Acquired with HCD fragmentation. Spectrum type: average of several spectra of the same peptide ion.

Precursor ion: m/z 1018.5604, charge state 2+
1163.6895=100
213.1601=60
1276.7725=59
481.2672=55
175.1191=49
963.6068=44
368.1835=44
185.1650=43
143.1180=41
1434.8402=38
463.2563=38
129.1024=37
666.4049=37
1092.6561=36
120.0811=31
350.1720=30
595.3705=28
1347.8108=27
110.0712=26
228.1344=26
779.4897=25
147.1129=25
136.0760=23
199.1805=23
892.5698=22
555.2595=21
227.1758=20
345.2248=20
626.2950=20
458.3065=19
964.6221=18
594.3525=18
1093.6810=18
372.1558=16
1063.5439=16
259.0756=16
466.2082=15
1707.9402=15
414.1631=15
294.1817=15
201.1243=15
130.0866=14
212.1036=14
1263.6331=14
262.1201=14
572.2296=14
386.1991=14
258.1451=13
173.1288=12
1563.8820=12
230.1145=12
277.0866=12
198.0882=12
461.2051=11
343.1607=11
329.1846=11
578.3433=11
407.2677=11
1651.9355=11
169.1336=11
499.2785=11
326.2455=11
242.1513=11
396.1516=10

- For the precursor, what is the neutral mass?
  M = (m/z − 1.00728) × 2 = 2035.106 Da.

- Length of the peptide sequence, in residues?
  Number of residues: 21.

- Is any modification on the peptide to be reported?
  No, there is none to report.

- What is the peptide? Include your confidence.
    AVGTGSESAIAEALLAHLGLR: confident, 99%

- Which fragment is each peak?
  175.1191 y1
345.2248 y3
458.3065 y4
595.3705 y5
666.4049 y6
779.4897 y7
892.5698 y8
963.6068 y9
1092.6561 y10
1163.6895 y11
1276.7725 y12
1347.8108 y13
1434.8402 y14
1563.8820 y15
1707.9402 y17
228.1344 b3
329.1846 b4
386.1991 b5
578.3433 y5-17
143.1180 a2
199.1805 int(LL-28)
227.1758 int(LL)
258.1451 int(VGT)
110.0712 Imm-H
964.6221 y9 M+1

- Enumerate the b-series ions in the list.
  b3, b4 and b5.

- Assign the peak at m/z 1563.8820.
  m/z 1563.8820 is y15: the last 15 residues (ESAIAEALLAHLGLR), charge 1+.